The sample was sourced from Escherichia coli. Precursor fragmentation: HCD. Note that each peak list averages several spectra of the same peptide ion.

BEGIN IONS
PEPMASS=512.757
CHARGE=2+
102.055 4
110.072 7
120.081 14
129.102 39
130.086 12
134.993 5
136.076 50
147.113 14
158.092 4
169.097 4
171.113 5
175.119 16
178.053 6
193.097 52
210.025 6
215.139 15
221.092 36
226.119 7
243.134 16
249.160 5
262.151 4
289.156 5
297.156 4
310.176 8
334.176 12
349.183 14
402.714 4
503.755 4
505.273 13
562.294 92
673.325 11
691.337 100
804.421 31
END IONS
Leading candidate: GYIEGGVSSR
Posterior probability: 0.99
Not ruled out: none found
PTMs: none
Monoisotopic mass: 1023.4985 Da
Intensity explained: 77%
Labelled peaks: 691.337: y_7 | 562.294: y_6 | 193.097: a_2 | 136.076: Y immonium | 221.092: b_2 | 804.421: y_8 | 243.134: int. IE | 175.119: y_1 | 215.139: int. IE-28 | 349.183: y_3 | 505.273: y_5 | 334.176: b_3 | 673.325: y_7-18 | 503.755: precursor-18^2+ | 102.055: E immonium | 158.092: y_1-17 | 402.714: y_8^2+ | 262.151: y_2